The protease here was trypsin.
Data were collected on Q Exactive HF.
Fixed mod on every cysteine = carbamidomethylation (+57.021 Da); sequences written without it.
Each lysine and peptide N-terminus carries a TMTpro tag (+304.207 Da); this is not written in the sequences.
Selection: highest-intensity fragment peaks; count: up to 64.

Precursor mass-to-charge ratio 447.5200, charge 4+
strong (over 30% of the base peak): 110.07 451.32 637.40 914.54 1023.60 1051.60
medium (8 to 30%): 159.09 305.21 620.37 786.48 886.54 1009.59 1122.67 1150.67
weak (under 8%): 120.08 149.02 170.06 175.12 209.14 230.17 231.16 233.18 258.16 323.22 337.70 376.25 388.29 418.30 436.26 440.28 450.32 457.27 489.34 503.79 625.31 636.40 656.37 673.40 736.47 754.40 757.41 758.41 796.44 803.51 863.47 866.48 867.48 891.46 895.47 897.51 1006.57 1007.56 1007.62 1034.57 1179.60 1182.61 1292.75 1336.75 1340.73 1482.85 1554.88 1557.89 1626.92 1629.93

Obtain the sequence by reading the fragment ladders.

The uncharged mass of the precursor at m/z 447.5200 (4+) is 1786.051 Da.

y series, C-terminal residue first, counted from water plus a proton (19.018):
y1 451.32: +432.30 = K(+304.21)
y2 637.40: +186.08 = W
y3 736.47: +99.07 = V
The whole peptide (MH+) lies 1050.59 above the last y ion, matching an open gap

b series, N-terminal residue first, counted from a proton (1.007):
b ion 673.40: +672.39 = an open gap
b ion 786.48: +113.08 = L/I
b ion 914.54: +128.06 = Q
b ion 1051.60: +137.06 = H
b ion 1150.67: +99.07 = V
b ion 1336.75: +186.08 = W
Subtract the last b ion from the whole peptide (MH+, less water): 432.30 = K(+304.21)

That gives <gap 672.39>LQHVWK; these steps do not settle the rest. I and L are not distinguished.

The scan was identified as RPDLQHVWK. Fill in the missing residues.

672.39: (+304.21)-RPD, 672.388 by calculation
Whole peptide: calculated 1786.050 Da, measured 1786.051.

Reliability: firm, 99%
Marked peaks: 110.07 is immonium H, 159.09 is immonium W, 231.16 is b(1)^2+, 305.21 is intact tag, 451.32 is y(1), 620.37 is y(2)-NH3, 637.40 is y(2), 656.37 is b(3)-NH3, 673.40 is b(3), 736.47 is y(3), 786.48 is b(4), 886.54 is a(5), 897.51 is b(5)-NH3, 914.54 is b(5), 1023.60 is a(6), 1034.57 is b(6)-NH3, 1051.60 is b(6), 1122.67 is a(7), 1150.67 is b(7), 1336.75 is b(8)